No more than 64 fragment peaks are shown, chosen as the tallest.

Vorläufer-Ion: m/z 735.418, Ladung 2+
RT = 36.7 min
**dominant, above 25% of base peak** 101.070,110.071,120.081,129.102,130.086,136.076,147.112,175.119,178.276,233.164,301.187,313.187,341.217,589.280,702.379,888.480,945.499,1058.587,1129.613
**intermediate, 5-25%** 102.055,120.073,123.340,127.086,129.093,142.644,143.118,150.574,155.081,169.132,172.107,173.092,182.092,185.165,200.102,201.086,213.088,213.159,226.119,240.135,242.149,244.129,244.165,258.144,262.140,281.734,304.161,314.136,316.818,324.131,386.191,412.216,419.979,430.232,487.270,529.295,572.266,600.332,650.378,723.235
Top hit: VLQALGSVVAVEER [confident, 99%]
Modifications: none | Molecular formula: C64H112N18O21 | Monoisotopic mass: 1468.8249 Da | Matched intensity: 34% | Backbone bonds with an ion: 8 of 13 | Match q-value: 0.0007 | From protein: Epididymis-specific alpha-mannosidase (MAN2B2, Q9Y2E5) | Organism: Homo sapiens | Cleavage: one end was not made by the enzyme | Order taken from the database: V1-L2, S7-V8, V9-E12
Ions assigned:
y9 945.499
y1 175.119
b3 341.217
y11 1129.613
y6 702.379
y10 1058.587
int. LQA 313.187
Imm-Q 101.070
y8 888.480
a2 185.165
b2 213.159
int. GSV-18 226.119
y2 304.161
int. ALG 242.149
int. LGS-18 240.135
int. LGS 258.144
Imm-E 102.055
int. GSV 244.129

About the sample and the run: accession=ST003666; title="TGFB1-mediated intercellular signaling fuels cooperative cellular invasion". The sample material stems from Homo sapiens. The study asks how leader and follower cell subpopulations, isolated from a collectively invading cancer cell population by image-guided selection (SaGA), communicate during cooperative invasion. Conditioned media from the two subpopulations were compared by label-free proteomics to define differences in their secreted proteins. The sample: material: conditioned medium; strain: follower subpopulation. Proteolysis: trypsin. Acquisition: HCD on Thermo Orbitrap Fusion Lumos Tribrid.